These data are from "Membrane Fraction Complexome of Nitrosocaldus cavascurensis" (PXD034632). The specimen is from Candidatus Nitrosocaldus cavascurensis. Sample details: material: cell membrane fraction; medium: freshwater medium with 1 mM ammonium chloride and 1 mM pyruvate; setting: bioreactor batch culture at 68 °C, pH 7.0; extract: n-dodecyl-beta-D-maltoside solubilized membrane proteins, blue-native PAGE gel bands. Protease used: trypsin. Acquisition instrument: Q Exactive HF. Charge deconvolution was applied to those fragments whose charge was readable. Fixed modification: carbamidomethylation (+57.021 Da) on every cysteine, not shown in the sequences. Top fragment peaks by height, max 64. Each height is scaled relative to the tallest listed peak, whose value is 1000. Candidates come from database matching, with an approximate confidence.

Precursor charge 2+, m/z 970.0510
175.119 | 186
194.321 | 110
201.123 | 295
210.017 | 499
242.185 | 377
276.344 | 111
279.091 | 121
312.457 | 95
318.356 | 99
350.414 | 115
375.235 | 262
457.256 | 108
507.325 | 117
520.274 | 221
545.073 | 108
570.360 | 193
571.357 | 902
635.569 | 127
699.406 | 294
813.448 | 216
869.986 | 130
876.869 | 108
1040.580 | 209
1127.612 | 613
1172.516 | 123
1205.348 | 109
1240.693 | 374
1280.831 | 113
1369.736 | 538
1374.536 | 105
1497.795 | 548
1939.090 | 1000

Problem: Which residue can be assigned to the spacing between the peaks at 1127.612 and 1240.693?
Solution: Observed difference: 113.081. Matching residue: leucine or isoleucine (L/I). Residue mass: 113.084.

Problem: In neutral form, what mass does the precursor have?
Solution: 1938.087 Da; that is (m/z − 1.00728) times 2.

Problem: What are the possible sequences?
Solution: SILKQELSNNLQPVTVR
Estimated confidence: confident

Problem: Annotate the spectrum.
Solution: {"y1": 175.119, "b2": 201.123, "internal-LK": 242.185, "y3": 375.235, "b5": 570.360, "y5": 571.357, "b6": 699.406, "y14^2": 813.448, "y15^2": 869.986, "y9": 1040.580, "b10": 1127.612, "b11": 1240.693, "y12": 1369.736, "y13": 1497.795, "prec": 1939.090}

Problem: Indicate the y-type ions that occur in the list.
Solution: y1, y3, y5, y9, y12, y13, y14 and y15.

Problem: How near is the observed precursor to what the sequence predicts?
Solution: m/z calculated: 970.0522. Resulting error: -1.2 ppm.

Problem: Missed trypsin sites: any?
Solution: 1 missed: after K4.

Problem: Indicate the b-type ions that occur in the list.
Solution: b2, b5, b6, b10 and b11.